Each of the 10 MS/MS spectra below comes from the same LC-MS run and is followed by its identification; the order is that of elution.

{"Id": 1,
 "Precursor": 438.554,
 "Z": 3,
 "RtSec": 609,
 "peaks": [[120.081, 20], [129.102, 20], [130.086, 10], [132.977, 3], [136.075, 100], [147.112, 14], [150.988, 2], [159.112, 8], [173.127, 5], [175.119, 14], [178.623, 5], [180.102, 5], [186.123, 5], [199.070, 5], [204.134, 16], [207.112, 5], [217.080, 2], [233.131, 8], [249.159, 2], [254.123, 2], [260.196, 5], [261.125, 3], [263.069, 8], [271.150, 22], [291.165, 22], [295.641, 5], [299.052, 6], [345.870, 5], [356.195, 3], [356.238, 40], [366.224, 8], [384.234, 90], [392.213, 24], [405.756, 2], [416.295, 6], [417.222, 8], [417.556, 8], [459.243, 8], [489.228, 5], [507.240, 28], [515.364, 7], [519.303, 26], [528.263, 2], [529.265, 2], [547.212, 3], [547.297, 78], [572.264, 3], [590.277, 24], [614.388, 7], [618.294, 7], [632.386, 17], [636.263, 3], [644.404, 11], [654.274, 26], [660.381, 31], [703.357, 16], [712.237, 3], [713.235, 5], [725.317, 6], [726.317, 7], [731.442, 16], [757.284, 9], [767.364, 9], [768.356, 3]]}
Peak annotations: 147.11 = y1 +K | 204.13 = y2 +G | 291.17 = y3 +S | 392.21 = y4 +T | 507.24 = y5 +D | 254.12 = y5(2+) | 654.27 = y6 +M[Oxidation] | 767.36 = y7 +L | 271.15 = b2 +RN | 384.23 = b3 +I | 547.30 = b4 +Y | 660.38 = b5 +L | 129.10 = y1-18 | 130.09 = y1-17 | 186.12 = y2-18 | 489.23 = y5-18 | 590.28 = y6-64 | 636.26 = y6-18 | 703.36 = y7-64 | 366.22 = b3-18 | 356.24 = a3 | 519.30 = a4 | 632.39 = a5 | 417.22 = p-64(3+) | 199.07 = int DT-18 | 217.08 = int DT | 233.13 = int LM[Oxidation]-28 | 261.13 = int LM[Oxidation] | 263.07 = int M[Oxidation]D | 136.08 = immonium Y | 417.56 = p-64(3+) isotope
Assignment: RNIYLM[Oxidation]DTSGK
Probability: 99%
Lower-ranked matches: none found
Theoretical neutral mass: 1312.6445 Da
Species: Homo sapiens

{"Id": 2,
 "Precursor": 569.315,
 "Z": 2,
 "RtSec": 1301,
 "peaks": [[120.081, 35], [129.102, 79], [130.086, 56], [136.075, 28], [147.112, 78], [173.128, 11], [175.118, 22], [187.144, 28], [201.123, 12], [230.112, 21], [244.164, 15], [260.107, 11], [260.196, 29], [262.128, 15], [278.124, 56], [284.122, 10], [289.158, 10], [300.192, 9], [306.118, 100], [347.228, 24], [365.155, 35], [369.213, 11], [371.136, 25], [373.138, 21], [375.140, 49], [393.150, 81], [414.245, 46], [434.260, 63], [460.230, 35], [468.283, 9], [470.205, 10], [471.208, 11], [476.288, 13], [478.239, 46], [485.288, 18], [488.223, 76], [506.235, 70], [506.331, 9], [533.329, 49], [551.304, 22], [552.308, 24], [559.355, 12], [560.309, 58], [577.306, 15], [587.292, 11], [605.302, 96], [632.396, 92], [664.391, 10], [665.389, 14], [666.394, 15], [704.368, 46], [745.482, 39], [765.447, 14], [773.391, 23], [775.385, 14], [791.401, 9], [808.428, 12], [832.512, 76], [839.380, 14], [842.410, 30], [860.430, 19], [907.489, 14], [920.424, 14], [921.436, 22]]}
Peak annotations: 147.11 = y1 +K | 260.20 = y2 +L | 347.23 = y3 +S | 434.26 = y4 +S | 533.33 = y5 +V | 632.40 = y6 +V | 745.48 = y7 +I | 832.51 = y8 +S | 485.29 = y9(2+) +H | 306.12 = b3 +[Gln->pyro-Glu]-QGH | 393.15 = b4 +S | 506.24 = b5 +I | 605.30 = b6 +V | 704.37 = b7 +V | 791.40 = b8 +S | 129.10 = y1-18 | 130.09 = y1-17 | 476.29 = y9-18(2+) | 375.14 = b4-18 | 488.22 = b5-18 | 587.29 = b6-18 | 773.39 = b8-18 | 860.43 = b9-18 | 278.12 = a3 | 365.16 = a4 | 478.24 = a5 | 577.31 = a6 | 560.31 = p-18(2+) | 173.13 = int SI-28 | 201.12 = int SI | 300.19 = int SIV
Assignment: [Gln->pyro-Glu]-QGHSIVVSSLK
Probability: 99%
Lower-ranked matches: none found
Theoretical neutral mass: 1136.6190 Da
Species: Homo sapiens

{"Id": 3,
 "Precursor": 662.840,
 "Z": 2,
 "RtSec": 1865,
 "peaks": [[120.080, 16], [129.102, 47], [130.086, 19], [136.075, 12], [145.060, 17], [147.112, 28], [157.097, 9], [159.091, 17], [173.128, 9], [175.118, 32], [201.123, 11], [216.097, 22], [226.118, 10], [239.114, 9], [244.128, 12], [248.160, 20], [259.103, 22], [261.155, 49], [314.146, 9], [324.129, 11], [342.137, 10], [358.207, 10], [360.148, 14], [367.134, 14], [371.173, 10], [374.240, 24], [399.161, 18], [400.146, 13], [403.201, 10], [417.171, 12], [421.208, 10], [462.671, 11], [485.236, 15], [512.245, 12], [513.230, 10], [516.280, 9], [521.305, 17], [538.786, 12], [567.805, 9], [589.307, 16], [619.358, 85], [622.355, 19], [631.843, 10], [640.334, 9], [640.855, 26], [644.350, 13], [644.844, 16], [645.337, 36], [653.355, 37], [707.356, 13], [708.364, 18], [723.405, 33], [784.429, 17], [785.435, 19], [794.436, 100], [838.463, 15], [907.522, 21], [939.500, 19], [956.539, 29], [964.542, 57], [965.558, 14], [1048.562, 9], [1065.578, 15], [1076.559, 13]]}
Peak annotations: 147.11 = y1 +K | 261.16 = y2 +N | 374.24 = y3 +I | 521.31 = y4 +F | 622.36 = y5 +T | 723.41 = y6 +T | 794.44 = y7 +A | 907.52 = y8 +I | 964.54 = y9 +G | 1065.58 = y10 +T | 145.06 = b2 +SG | 259.10 = b3 +N | 360.15 = b4 +T | 417.17 = b5 +G | 129.10 = y1-18 | 130.09 = y1-17 | 244.13 = y2-17 | 1048.56 = y10-17 | 342.14 = b4-18 | 399.16 = b5-18 | 400.15 = b5-17 | 512.25 = b6-18 | 513.23 = b6-17 | 216.10 = int NT | 421.21 = int ATTF | 120.08 = immonium F
Assignment: SGNTGIATTFINK selected as M+1
Probability: 90%
Lower-ranked matches: none found
Theoretical neutral mass: 1322.6830 Da
Species: Homo sapiens

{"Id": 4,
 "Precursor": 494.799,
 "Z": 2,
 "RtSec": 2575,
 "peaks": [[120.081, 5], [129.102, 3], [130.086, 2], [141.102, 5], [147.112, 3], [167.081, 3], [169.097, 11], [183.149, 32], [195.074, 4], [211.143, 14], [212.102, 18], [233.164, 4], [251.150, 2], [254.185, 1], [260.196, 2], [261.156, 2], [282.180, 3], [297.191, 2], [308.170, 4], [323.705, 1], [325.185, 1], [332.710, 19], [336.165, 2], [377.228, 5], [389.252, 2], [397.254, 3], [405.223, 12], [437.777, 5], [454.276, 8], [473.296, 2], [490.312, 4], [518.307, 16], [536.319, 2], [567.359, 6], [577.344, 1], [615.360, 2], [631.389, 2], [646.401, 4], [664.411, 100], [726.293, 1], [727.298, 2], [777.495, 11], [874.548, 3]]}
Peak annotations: 147.11 = y1 +K | 260.20 = y2 +I | 397.25 = y3 +H | 454.28 = y4 +G | 567.36 = y5 +L | 664.41 = y6 +P | 332.71 = y6(2+) | 777.50 = y7 +L | 389.25 = y7(2+) | 874.55 = y8 +P | 437.78 = y8(2+) | 212.10 = b2 +[Carbamyl]-AP | 325.19 = b3 +L | 129.10 = y1-18 | 130.09 = y1-17 | 297.19 = a3 | 183.15 = int PL-28 | 211.14 = int PL | 251.15 = int HI | 308.17 = int LGH | 405.22 = int PLGH | 518.31 = int PLGHI | 615.36 = int PLPLGH
Assignment: [Carbamyl]-APLPLGHIK
Probability: 99%
Lower-ranked matches: none found
Theoretical neutral mass: 987.5866 Da
Species: Homo sapiens

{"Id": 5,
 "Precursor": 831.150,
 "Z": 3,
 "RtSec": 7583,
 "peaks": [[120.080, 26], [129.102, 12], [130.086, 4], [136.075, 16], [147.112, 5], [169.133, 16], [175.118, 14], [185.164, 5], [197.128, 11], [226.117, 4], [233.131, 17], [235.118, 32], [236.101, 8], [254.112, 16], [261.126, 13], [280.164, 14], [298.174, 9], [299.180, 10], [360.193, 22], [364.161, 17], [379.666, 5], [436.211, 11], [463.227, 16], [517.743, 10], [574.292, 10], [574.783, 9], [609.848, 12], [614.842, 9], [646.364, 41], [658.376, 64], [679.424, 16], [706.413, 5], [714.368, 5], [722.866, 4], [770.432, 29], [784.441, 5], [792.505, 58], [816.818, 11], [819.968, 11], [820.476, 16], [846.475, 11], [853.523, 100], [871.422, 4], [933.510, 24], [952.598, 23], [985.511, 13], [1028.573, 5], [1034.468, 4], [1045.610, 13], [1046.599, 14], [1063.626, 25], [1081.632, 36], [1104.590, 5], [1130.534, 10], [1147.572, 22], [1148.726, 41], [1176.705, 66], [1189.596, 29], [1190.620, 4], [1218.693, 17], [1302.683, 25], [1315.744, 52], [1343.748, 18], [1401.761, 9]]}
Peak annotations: 175.12 = y1 +R | 853.52 = y7 | 952.60 = y8 +V | 1081.63 = y9 +E | 1218.69 = y10 +H | 609.85 = y10(2+) | 1315.74 = y11 +P | 658.38 = y11(2+) | 299.18 = b2 +[Carbamyl]-VR | 679.42 = b6 | 792.51 = b7 +I | 1063.63 = b10 +PSS | 1176.71 = b11 +I | 770.43 = b14(2+) +PHE | 819.97 = b15(2+) +V | 1045.61 = b19(2+) | 1046.60 = b10-17 | 169.13 = int PV-28 | 197.13 = int PV | 226.12 = int PQ | 235.12 = int PH | 280.16 = int IPS-18 | 298.17 = int IPS | 364.16 = int PHE | 463.23 = int PHEV | 820.48 = b15(2+) isotope
Assignment: [Carbamyl]-VRPVALIPSSIPHEVPQILINR
Probability: 99%
Lower-ranked matches: none found
Theoretical neutral mass: 2490.4435 Da
Species: Homo sapiens

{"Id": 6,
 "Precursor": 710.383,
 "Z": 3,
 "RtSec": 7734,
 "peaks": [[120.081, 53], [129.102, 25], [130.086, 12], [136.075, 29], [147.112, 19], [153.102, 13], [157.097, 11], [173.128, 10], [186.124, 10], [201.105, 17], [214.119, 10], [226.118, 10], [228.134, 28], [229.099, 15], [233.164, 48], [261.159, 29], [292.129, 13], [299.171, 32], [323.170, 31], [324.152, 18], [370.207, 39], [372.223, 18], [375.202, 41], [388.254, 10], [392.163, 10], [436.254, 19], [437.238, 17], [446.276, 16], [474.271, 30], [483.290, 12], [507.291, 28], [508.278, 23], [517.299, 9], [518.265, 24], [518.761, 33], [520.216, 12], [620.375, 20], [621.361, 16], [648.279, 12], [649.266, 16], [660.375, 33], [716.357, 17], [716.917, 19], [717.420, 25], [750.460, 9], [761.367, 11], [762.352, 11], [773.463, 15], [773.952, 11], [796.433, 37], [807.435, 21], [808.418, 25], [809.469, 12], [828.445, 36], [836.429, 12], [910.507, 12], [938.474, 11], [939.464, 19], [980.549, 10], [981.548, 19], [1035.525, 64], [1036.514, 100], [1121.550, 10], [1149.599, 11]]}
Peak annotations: 147.11 = y1 +K | 388.25 = y3 +LQ | 517.30 = y4 +Q[Deamidated] | 808.42 = y6 +YQ | 939.46 = y7 +M | 1036.51 = y8 +P | 518.76 = y8(2+) | 1149.60 = y9 +L | 828.45 = y14(2+) | 261.16 = b2 +FI | 375.20 = b3 +N | 474.27 = b4 +V | 796.43 = b7 +PPQ | 980.55 = b9 +IA | 129.10 = y1-18 | 130.09 = y1-17 | 233.16 = a2 | 446.28 = a4 | 323.17 = int PPQ | 392.16 = int PMY | 436.25 = int PPQI | 507.29 = int PPQIA | 620.38 = int PPQIAL | 649.27 = int PMYQQ[Deamidated] | 762.35 = int PMYQQ[Deamidated]L | 120.08 = immonium F | 136.08 = immonium Y
Assignment: FINVPPQIALPMYQQ[Deamidated]LQK
Probability: 85%
Lower-ranked matches: FINVPPQIALPMYQ[Deamidated]QLQK (confidence 5%)
Theoretical neutral mass: 2128.1391 Da
Species: Homo sapiens

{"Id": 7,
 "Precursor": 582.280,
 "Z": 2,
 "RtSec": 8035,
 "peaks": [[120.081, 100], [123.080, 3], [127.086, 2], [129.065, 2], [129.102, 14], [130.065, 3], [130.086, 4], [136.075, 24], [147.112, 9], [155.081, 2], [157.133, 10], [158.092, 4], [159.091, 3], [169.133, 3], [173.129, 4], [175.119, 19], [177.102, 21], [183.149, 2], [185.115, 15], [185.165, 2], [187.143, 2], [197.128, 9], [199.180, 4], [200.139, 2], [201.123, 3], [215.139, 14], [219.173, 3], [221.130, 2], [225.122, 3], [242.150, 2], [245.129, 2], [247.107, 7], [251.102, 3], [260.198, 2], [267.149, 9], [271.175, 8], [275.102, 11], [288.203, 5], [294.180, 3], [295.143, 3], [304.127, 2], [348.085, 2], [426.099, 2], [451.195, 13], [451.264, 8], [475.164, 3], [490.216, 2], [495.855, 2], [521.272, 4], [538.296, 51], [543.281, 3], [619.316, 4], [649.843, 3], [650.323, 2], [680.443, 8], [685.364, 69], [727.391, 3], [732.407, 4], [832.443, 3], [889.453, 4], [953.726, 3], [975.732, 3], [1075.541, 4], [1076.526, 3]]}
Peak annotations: 175.12 = y1 +R | 288.20 = y2 +L | 451.26 = y3 +Y | 538.30 = y4 +S | 685.36 = y5 +F | 889.45 = y7 +GF | 275.10 = b2 +[Gln->pyro-Glu]-QY | 158.09 = y1-17 | 271.18 = y2-17 | 521.27 = y4-17 | 247.11 = a2 | 304.13 = a3 | 251.10 = int SY | 267.15 = int FF-28 | 295.14 = int FF | 120.08 = immonium F | 136.08 = immonium Y
Assignment: [Gln->pyro-Glu]-QYGFFSYLR
Probability: 99%
Lower-ranked matches: none found
Theoretical neutral mass: 1162.5447 Da
Species: Homo sapiens

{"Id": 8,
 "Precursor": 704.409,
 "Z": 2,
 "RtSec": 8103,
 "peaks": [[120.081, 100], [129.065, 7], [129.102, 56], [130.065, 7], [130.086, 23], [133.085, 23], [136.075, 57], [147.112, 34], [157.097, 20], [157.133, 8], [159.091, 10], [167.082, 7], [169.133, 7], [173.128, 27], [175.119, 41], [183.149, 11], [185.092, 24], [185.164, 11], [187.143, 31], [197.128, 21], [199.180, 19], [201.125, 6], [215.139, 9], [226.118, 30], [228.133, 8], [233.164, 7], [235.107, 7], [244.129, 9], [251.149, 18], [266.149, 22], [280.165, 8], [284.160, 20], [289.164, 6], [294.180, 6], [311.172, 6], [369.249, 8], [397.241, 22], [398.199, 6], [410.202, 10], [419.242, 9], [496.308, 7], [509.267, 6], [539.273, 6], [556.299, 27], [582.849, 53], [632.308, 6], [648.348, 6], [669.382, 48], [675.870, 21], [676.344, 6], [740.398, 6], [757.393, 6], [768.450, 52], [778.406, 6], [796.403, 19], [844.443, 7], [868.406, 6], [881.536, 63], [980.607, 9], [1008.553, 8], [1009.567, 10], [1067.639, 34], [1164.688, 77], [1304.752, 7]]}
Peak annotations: 175.12 = y1 +R | 419.24 = y3 +LM | 556.30 = y4 +H | 669.38 = y5 +I | 768.45 = y6 +V | 881.54 = y7 +L | 980.61 = y8 +V | 1067.64 = y9 +S | 1164.69 = y10 +P | 582.85 = y10(2+) | 244.13 = b2 +[Carbamyl]-SL | 539.27 = y4-17 | 226.12 = b2-18 | 410.20 = b4-18 | 509.27 = b5-18 | 266.15 = int PSV-18 | 284.16 = int PSV | 397.24 = int LPSV | 496.31 = int PSVLV
Assignment: [Carbamyl]-SLPSVLVIHLMR
Probability: 99%
Lower-ranked matches: none found
Theoretical neutral mass: 1406.8068 Da
Species: Homo sapiens

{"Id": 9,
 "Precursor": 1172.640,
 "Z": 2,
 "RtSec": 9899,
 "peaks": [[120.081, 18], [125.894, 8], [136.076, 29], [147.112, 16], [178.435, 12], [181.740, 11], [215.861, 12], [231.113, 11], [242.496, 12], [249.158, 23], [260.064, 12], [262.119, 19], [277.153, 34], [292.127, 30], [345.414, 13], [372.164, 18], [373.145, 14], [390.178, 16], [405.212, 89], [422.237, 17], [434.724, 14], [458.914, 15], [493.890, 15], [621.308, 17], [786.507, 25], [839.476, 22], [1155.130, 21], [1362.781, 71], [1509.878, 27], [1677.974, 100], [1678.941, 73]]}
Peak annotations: 147.11 = y1 +K | 786.51 = y7 | 1362.78 = y12 | 1509.88 = y13 +F | 1677.97 = y15 +PA | 839.48 = y15(2+) | 277.15 = b2 +LY | 405.21 = b3 +Q | 249.16 = a2 | 262.12 = int FN | 292.13 = int YQ | 390.18 = int QFN | 120.08 = immonium F | 136.08 = immonium Y
Assignment: LYQFNPAFFQTTVTAQILLK selected as M+1
Probability: 90%
Lower-ranked matches: none found
Theoretical neutral mass: 2342.2675 Da
Species: Homo sapiens

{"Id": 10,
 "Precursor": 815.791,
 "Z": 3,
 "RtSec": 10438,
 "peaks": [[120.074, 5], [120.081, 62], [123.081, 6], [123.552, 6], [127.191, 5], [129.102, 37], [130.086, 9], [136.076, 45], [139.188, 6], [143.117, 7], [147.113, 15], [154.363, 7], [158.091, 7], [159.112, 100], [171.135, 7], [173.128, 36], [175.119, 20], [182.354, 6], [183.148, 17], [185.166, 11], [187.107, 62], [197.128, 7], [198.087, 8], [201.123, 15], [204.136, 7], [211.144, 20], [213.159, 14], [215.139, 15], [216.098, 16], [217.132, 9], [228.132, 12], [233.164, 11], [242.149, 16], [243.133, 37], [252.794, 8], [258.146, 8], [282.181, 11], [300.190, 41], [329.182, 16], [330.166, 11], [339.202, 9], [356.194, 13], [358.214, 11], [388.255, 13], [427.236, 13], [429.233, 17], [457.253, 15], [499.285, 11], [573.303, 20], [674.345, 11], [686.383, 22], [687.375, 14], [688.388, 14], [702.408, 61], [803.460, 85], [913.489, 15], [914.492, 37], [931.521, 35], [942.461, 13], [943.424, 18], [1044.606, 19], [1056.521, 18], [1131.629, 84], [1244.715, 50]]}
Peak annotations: 147.11 = y1 +K | 388.26 = y3 +QL | 702.41 = y6 +SVQ | 803.46 = y7 +T | 931.52 = y8 +Q | 1044.61 = y9 +L | 1131.63 = y10 +S | 1244.72 = y11 +L | 187.11 = b2 +SV | 300.19 = b3 +L | 429.23 = b4 +Q[Deamidated] | 129.10 = y1-18 | 130.09 = y1-17 | 499.29 = y4-17 | 914.49 = y8-17 | 457.25 = y8-18(2+) | 282.18 = b3-18 | 159.11 = a2 | 173.13 = int LS-28 | 183.15 = int PL-28 | 185.17 = int VL-28 | 198.09 = int SQ-18 | 201.12 = int LS | 211.14 = int PL | 213.16 = int VL | 215.14 = int LQ[Deamidated]-28 | 216.10 = int SQ | 228.13 = int VQ | 242.15 = int QI | 243.13 = int LQ[Deamidated] | 329.18 = int SQI | 330.17 = int LQ[Deamidated]S | 356.19 = int VQQ | 358.21 = int PLF | 573.30 = int PLFSQ | 686.38 = int PLFSQI | 120.08 = immonium F
Assignment: SVLQ[Deamidated]SPLFSQILSLQTSVQQLK
Probability: 95%
Lower-ranked matches: none found
Theoretical neutral mass: 2444.3526 Da
Species: Homo sapiens

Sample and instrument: The biological source of the sample is Homo sapiens. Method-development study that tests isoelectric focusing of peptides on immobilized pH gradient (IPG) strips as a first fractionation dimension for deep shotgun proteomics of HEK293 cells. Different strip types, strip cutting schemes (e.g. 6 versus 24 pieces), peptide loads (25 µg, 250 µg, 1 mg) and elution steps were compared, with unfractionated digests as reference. Sample conditions: run type: fraction series; strain: HEK293; material: cells; dose: 1 mg peptide; fraction: 06. The enzyme used for digestion was trypsin. MS/MS fragmentation: HCD.